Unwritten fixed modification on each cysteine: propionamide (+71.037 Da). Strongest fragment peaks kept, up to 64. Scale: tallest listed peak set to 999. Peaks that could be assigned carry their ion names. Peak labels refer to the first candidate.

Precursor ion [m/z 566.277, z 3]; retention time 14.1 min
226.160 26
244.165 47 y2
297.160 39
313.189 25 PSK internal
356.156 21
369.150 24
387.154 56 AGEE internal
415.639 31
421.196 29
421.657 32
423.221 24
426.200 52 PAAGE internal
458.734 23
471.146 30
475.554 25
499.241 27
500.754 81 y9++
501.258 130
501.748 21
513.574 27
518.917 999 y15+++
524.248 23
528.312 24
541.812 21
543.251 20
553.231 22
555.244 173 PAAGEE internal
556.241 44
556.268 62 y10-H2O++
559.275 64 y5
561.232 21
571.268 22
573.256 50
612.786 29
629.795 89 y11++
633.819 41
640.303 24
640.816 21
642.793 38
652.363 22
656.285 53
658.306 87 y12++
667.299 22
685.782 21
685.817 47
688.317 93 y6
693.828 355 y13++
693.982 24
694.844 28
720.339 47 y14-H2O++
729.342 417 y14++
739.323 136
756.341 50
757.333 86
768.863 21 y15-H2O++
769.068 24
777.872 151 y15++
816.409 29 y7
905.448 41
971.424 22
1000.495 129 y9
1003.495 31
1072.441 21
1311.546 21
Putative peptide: AAPAAGEEPSKEEGEPK
Certainty: 0.99
Molecular formula: C71H113N19O29
Calculated monoisotopic mass: 1695.7952 Da
Bond coverage: 10 of 16
Protein match: Brain acid soluble protein 1 (BASP1, P80723)
Protein's organism: Homo sapiens

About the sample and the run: The biological source of the sample is Homo sapiens. Experimental condition: material: cerebral cortex; clinical group: Alzheimer disease; extract: sarkosyl-insoluble fraction. Proteolytic enzyme: trypsin. Instrument | timsTOF Pro.